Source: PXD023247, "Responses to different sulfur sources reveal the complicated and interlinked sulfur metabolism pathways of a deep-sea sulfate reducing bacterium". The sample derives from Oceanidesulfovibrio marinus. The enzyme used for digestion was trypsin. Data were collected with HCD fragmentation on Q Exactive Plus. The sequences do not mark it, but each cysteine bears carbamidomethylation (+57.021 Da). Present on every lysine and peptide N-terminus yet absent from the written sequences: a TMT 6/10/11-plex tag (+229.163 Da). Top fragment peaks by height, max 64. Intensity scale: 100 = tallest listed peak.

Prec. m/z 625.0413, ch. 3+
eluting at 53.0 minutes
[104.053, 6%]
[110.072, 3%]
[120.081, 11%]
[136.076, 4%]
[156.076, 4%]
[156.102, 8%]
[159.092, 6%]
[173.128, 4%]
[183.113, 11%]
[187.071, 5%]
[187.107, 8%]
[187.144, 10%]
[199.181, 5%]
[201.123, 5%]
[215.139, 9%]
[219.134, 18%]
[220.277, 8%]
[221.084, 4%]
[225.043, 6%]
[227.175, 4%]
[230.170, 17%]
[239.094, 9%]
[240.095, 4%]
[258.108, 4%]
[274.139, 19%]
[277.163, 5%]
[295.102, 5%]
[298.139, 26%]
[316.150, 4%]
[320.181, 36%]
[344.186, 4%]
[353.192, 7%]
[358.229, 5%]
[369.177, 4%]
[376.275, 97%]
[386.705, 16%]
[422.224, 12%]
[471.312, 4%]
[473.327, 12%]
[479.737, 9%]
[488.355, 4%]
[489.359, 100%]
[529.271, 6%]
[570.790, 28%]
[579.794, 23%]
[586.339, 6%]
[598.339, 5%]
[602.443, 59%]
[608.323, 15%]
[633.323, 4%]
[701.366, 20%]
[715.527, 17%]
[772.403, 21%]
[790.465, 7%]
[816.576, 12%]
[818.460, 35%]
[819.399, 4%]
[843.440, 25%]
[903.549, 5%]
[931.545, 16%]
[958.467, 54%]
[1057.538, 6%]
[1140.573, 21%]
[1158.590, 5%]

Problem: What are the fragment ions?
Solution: 376.275: y1 +K, 489.359: y2 +L, 602.443: y3 +L, 715.527: y4 +L, 816.576: y5 +T, 358.229: b1 +Q, 471.312: b2 +L, 586.339: b3 +D, 701.366: b4 +D, 772.403: b5 +A, 843.440: b6 +A, 958.467: b7 +D, 1057.538: b8 +V, 1158.590: b9 +T, 1140.573: b9-H2O, 173.128: VT-CO internal, 183.113: VT-H2O internal, 187.071: DA internal, 187.144: TL-CO internal, 199.181: LL-CO internal, 201.123: VT internal, 215.139: TL internal, 227.175: LL internal, 258.108: DAA internal, 298.139: DVT-H2O internal, 316.150: DVT internal, 230.170: intact tag

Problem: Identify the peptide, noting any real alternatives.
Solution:
* QLDDAADVTLLLK (prob. 99%)

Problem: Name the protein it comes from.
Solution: CoA-disulfide reductase (E8L03_02275, A0ABX6NE03), residues 21 to 33; number of other genes with the same peptide: 1.

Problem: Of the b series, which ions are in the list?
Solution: b1, b2, b3, b4, b5, b6, b7, b8 and b9.